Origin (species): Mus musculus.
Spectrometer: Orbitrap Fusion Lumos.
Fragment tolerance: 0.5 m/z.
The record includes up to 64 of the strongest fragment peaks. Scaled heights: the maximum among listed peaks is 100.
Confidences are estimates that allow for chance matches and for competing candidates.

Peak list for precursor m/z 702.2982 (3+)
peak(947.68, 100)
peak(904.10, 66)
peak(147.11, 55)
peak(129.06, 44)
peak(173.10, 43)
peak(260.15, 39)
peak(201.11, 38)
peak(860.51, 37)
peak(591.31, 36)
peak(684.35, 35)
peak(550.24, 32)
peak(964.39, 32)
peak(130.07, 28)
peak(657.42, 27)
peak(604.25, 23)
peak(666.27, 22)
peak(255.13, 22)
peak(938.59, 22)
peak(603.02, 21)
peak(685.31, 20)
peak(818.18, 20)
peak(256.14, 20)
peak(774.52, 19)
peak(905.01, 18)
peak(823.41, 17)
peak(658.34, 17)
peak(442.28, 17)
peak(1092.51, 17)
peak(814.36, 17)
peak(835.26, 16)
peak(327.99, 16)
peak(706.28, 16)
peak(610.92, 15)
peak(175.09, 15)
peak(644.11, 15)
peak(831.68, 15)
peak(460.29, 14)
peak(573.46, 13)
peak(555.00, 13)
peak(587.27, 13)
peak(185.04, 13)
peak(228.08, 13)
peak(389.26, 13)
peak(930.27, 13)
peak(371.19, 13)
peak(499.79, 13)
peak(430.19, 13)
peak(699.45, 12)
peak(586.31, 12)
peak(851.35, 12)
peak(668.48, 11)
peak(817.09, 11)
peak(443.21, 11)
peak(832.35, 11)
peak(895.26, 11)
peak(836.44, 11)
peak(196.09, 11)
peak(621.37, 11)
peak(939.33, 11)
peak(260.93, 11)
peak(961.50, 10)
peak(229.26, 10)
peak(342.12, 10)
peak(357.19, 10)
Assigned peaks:
y1 +K	147.11
y2 +I	260.15
y3 +E	389.26
y5 +SD	591.31
y6 +D	706.28
y7 +E	835.26
y8 +E	964.39
y9 +K	1092.51
y10²⁺ +K	610.92
y11²⁺ +D	668.48
b2 +LS	201.11
y1-H2O	129.06
y3-H2O	371.19
y15-H3PO4²⁺	860.51
y16-H3PO4²⁺	904.10
y17-H3PO4²⁺	947.68
a2	173.10
y7 M+1	836.44
Proposed peptide: LSSGS[Phospho]EEDKKEEDSDEIK (0.90) or LSS[Phospho]GSEEDKKEEDSDEIK (0.10)
Formula: C81H134N21O42P
Mass error: -0.2 ppm
Explained intensity: 45%
From protein: Cysteine and histidine-rich domain-containing protein 1 (Chordc1, Q9D1P4)
Residues: 135-152
Precursor neutral mass: 2103.873 Da
Order not fixed by the main ion series: L1-S2, S3-E7, S14-D15